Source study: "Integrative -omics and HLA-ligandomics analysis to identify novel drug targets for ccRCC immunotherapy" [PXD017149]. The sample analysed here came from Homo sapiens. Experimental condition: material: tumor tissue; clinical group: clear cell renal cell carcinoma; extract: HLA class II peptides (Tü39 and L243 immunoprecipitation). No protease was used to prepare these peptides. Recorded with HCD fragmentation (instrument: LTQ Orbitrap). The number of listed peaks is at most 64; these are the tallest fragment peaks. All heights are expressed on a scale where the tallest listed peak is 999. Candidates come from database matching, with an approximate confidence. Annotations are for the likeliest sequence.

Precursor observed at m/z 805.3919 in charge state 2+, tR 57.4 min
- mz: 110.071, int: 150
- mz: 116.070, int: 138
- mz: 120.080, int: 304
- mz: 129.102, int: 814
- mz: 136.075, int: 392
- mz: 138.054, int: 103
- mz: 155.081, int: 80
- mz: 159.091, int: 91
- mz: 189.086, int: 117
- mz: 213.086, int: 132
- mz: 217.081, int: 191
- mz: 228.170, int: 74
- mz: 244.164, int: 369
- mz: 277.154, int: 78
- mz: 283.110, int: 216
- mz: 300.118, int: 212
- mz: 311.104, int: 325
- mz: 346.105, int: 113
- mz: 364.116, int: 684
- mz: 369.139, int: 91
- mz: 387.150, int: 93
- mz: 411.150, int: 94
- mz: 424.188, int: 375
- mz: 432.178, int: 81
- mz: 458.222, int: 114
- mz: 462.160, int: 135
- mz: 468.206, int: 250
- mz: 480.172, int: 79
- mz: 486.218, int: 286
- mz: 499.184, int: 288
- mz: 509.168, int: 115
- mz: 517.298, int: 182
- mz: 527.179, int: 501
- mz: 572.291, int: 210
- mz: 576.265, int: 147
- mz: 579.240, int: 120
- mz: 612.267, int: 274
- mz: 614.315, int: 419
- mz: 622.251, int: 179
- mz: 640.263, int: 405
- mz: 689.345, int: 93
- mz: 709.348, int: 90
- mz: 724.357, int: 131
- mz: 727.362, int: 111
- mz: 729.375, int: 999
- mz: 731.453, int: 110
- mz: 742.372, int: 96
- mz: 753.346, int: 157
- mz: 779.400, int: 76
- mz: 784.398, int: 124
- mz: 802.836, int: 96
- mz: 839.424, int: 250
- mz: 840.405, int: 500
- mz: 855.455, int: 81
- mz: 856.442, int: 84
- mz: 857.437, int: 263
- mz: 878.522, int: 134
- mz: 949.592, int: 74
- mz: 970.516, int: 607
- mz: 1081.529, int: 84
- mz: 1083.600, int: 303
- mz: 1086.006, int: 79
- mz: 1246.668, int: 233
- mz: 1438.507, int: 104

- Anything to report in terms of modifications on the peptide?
  Yes - oxidation on M3.

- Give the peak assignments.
    116.070 y1 +P
  244.164 y2 +K
  517.298 y5 +SSV
  729.375 y7 +PD
  857.437 y8 +Q
  970.516 y9 +I
  1083.600 y10 +L
  1246.668 y11 +Y
  217.081 b2 +SE
  364.116 b3 +M(ox)
  527.179 b4 +Y
  640.263 b5 +L
  753.346 b6 +I
  614.315 y6-H2O
  839.424 y8-H2O
  840.405 y8-NH3
  300.118 b3-CH4SO
  346.105 b3-H2O
  509.168 b4-H2O
  576.265 b5-CH4SO
  622.251 b5-H2O
  689.345 b6-CH4SO
  189.086 a2
  499.184 a4
  612.267 a5
  213.086 internal PD
  228.170 internal VK
  277.154 internal YL
  283.110 internal M(ox)Y-CO
  311.104 internal M(ox)Y
  387.150 internal PDSS
  424.188 internal M(ox)YL
  486.218 internal PDSSV
  136.075 immonium Y

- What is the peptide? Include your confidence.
  1. SEM(ox)YLIQPDSSVKP, 99%

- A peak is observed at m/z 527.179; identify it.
  The ion b4 gives the peak at m/z 527.179; it corresponds to the first 4 residues (SEMY), charge 1+.

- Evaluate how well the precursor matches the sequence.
  By calculation the m/z is 805.3925, which means an error of -0.8 ppm.